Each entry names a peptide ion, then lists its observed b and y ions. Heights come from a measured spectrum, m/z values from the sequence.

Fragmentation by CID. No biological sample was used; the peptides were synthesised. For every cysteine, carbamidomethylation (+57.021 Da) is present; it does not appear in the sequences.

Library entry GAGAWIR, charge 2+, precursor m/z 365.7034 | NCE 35
602.341(100%) y5,474.282(94%) y3,257.124(43%) b4,301.674(23%) y5^2,129.066(23%) b2,288.203(16%) y2,443.204(12%) b5,545.319(10%) y4
556.288(9%) b6,186.087(8%) b3,175.119(8%) y1,337.193(4%) y6^2,273.163(1%) y4^2,673.378(1%) y6

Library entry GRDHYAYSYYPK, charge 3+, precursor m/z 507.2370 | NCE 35
350.662(100%) b6^2,466.216(76%) b4,820.388(70%) y6,315.143(49%) b5^2,657.324(33%) y5,432.193(32%) b7^2,891.425(30%) y7,638.773(21%) b10^2
244.166(14%) y2,475.709(12%) b8^2,629.279(12%) b5,700.316(11%) b6,557.241(11%) b9^2,570.292(11%) y4,527.748(8%) y8^2,407.229(7%) y3
233.611(7%) b4^2,410.697(5%) y6^2,329.157(4%) b3,329.166(4%) y5^2,687.299(4%) b11^2,1113.475(3%) b9,1054.488(3%) y8,653.791(2%) y10^2
863.379(1%) b7,596.277(1%) y9^2,950.411(1%) b8,214.130(1%) b2,147.113(1%) y1,285.650(1%) y4^2,446.216(1%) y7^2,1276.538(1%) b10

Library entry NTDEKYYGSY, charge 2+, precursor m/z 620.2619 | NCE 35
1024.426(100%) y8,914.389(51%) b7,1058.443(49%) b9,909.399(29%) y7,216.098(29%) b2,971.411(26%) b8,529.725(26%) b9^2,751.326(26%) b6
489.198(24%) y4,780.356(24%) y6,326.135(21%) y3,563.240(20%) y9^2,269.113(20%) y2,182.081(16%) y1,460.167(16%) b4,588.262(13%) b5
652.261(12%) y5,331.125(5%) b3,512.717(3%) y8^2,1125.474(2%) y9,486.209(1%) b8^2,457.698(1%) b7^2,455.203(1%) y7^2,376.167(1%) b6^2

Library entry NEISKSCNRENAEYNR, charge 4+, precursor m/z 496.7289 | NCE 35
581.268(100%) y4,452.225(6%) y3,244.093(5%) b2,226.616(4%) y3^2,357.177(2%) b3,471.537(2%) y11^3,706.802(2%) y11^2,583.271(1%) y9^2
289.162(1%) y2,663.286(1%) y10^2,652.305(1%) y5,326.656(1%) y5^2,545.259(1%) b9^2,766.842(1%) b13^2,444.209(1%) b4,702.320(1%) b12^2
467.208(1%) b8^2,666.802(1%) b11^2,448.199(1%) y7^2,572.304(1%) b5,526.249(1%) y8^2,770.850(1%) y12^2,291.138(1%) y4^2,442.527(1%) y10^3
175.119(1%) y1,410.187(1%) b7^2,389.183(1%) y9^3,814.366(1%) y13^2,565.918(1%) b14^3,383.678(1%) y6^2,609.780(1%) b10^2,603.932(1%) b15^3
330.172(1%) b6^2,351.169(1%) y8^3,895.390(1%) y7,363.842(1%) b9^3,406.856(1%) b10^3,286.656(1%) b5^2,933.409(1%) b8,1089.511(1%) b9